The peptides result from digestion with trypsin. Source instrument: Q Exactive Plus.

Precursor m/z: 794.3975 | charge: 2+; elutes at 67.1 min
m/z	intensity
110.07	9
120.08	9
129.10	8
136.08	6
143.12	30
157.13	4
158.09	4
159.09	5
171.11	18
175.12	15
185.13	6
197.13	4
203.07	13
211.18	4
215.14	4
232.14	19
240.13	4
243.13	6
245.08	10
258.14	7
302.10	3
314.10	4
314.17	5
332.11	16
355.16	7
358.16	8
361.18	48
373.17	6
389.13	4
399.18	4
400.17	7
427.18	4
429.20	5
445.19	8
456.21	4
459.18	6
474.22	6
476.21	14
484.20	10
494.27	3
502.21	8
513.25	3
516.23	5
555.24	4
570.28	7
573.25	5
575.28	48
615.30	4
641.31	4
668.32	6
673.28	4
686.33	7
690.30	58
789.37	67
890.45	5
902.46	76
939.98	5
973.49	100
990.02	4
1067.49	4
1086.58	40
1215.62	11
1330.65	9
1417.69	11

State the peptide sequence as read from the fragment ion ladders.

Precursor record: m/z 794.3975 | charge 2+ | neutral mass 1586.780 Da.

The y ions, taken from the C-terminus, build up from water plus a proton (19.018):
y1 175.12: +156.10 = R
y2 232.14: +57.02 = G
y3 361.18: +129.04 = E
y4 476.21: +115.03 = D
y5 575.28: +99.07 = V
y6 690.30: +115.02 = D
y7 789.37: +99.07 = V
y8 902.46: +113.09 = L/I
y9 973.49: +71.03 = A
y10 1086.58: +113.09 = L/I
y11 1215.62: +129.04 = E
y12 1330.65: +115.03 = D
y13 1417.69: +87.04 = S
MH+ - last y ion: 170.10 = a gap (could be A + V, or G + L/I, in either order)

b series | from N-terminus | start H+ (1.007):
b2 171.11: +170.10 = a gap (could be A + V, or G + L/I, in either order)
b3 258.14: +87.03 = S
b4 373.17: +115.03 = D
b5 502.21: +129.04 = E
b6 615.30: +113.09 = L/I
b7 686.33: +71.03 = A

These steps get as far as {170.10}SDELALVDVDEGR, leaving the gaps open. Read L as L or I.

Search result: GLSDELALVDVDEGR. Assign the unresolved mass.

170.10 = GL (calculated 170.106)
The whole peptide comes to 1586.779 Da, against 1586.780 measured.

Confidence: very strong, 99%
Matched peaks: 143.12 (a2) | 157.13 (internal-LA-CO) | 158.09 (y1-NH3) | 171.11 (b2) | 175.12 (y1) | 185.13 (internal-LA) | 203.07 (internal-SD) | 215.14 (internal-EL-CO) | 232.14 (y2) | 240.13 (b3-H2O) | 243.13 (internal-EL) | 245.08 (internal-DE) | 258.14 (b3) | 302.10 (internal-DEG) | 314.10 (internal-SDE-H2O) | 314.17 (internal-ELA) | 332.11 (internal-SDE) | 355.16 (b4-H2O) | 358.16 (internal-DEL) | 361.18 (y3) | 373.17 (b4) | 429.20 (internal-DELA) | 445.19 (internal-LSDE) | 459.18 (y4-NH3) | 474.22 (a5) | 476.21 (y4) | 484.20 (b5-H2O) | 502.21 (b5) | 575.28 (y5) | 615.30 (b6) | 668.32 (b7-H2O) | 673.28 (y6-NH3) | 686.33 (b7) | 690.30 (y6) | 789.37 (y7) | 902.46 (y8) | 973.49 (y9) | 1086.58 (y10) | 1215.62 (y11) | 1330.65 (y12) | 1417.69 (y13)